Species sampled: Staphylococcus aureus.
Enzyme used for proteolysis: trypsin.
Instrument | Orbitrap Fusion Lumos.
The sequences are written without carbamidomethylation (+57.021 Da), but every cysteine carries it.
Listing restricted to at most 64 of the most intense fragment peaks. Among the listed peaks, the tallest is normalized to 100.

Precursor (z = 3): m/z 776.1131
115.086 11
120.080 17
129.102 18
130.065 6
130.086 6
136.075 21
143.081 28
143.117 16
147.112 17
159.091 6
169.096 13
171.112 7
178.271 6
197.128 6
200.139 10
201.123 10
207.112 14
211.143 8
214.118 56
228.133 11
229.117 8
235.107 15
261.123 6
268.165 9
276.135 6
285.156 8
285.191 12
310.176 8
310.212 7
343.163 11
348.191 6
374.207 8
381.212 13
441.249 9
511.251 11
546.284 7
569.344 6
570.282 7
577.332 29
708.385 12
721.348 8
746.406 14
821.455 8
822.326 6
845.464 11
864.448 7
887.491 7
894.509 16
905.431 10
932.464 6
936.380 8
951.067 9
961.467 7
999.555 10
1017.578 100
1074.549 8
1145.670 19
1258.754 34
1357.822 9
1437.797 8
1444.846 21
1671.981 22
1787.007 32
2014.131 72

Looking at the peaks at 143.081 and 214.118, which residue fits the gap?
The gap amounts to 71.037; the matching residue is alanine (A) at residue mass 71.037.

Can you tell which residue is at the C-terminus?
The residue is lysine (K).

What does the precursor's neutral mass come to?
Neutral mass = 3 × (m/z − 1.00728) = 2325.317 Da.

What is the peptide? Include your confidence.
1. AAAVNIDNLSVIKPVIMPVAYK, 0.99

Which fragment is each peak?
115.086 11 a2
120.080 17 unassigned
129.102 18 y1-H2O
130.065 6 unassigned
130.086 6 y1-NH3
136.075 21 immonium Y
143.081 28 b2
143.117 16 int. AV-CO
147.112 17 y1
159.091 6 unassigned
169.096 13 unassigned
171.112 7 int. AV
178.271 6 unassigned
197.128 6 int. PV
200.139 10 int. NI-CO
201.123 10 int. LS
207.112 14 int. AY-CO
211.143 8 unassigned
214.118 56 b3
228.133 11 int. NI
229.117 8 int. ID
235.107 15 int. AY
261.123 6 unassigned
268.165 9 int. PVA
276.135 6 unassigned
285.156 8 int. AVN
285.191 12 unassigned
310.176 8 y2
310.212 7 int. PVI
343.163 11 unassigned
348.191 6 unassigned
374.207 8 unassigned
381.212 13 y3
441.249 9 int. PVIM
511.251 11 unassigned
546.284 7 unassigned
569.344 6 unassigned
570.282 7 unassigned
577.332 29 y5
708.385 12 unassigned
721.348 8 unassigned
746.406 14 unassigned
821.455 8 y7
822.326 6 unassigned
845.464 11 unassigned
864.448 7 b9-H2O
887.491 7 unassigned
894.509 16 unassigned
905.431 10 unassigned
932.464 6 unassigned
936.380 8 unassigned
951.067 9 unassigned
961.467 7 unassigned
999.555 10 unassigned
1017.578 100 y9
1074.549 8 unassigned
1145.670 19 y10
1258.754 34 y11
1357.822 9 y12
1437.797 8 unassigned
1444.846 21 y13
1671.981 22 y15
1787.007 32 y16
2014.131 72 y18

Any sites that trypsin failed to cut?
Zero.

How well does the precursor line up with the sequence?
Error +1.9 ppm vs. calculated m/z 776.1116.

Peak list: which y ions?
y1, y2, y3, y5, y7, y9, y10, y11, y12, y13, y15, y16 and y18.

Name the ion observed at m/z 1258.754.
For m/z 1258.754, the assignment is y11: the last 11 residues (IKPVIMPVAYK), charge 1+.